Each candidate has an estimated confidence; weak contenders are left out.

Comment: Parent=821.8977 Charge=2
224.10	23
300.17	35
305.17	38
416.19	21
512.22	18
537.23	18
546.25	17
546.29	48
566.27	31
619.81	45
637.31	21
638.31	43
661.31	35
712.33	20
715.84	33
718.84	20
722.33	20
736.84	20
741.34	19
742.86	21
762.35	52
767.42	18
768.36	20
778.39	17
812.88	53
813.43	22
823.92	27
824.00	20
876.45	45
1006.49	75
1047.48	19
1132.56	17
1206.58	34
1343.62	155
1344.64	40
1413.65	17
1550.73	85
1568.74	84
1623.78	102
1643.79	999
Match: [Carbamidomethyl]-NKHEAMITDLEER [possible]; else NK[Carbamidomethyl]HEAMITDLEER [unlikely]
Peaks accounted for for the first candidate:
* 546.29 = y4+
* 661.31 = y5+
* 762.35 = y6+
* 1006.49 = y8+
* 1206.58 = y10+
* 1343.62 = y11+
* 300.17 = b2+
* 566.27 = b4+
* 637.31 = b5+
* 812.88 = precursor-H2O++

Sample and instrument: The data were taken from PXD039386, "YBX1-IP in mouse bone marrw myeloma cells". Derived from Mus musculus. Sample conditions: material: bone marrow myeloma cells; treatment: immunoprecipitation with anti-YBX1 antibody; extract: YBX1 immunoprecipitate, in-gel trypsin digest. The proteins underwent trypsin digestion. Acquisition: CID on Q Exactive HF.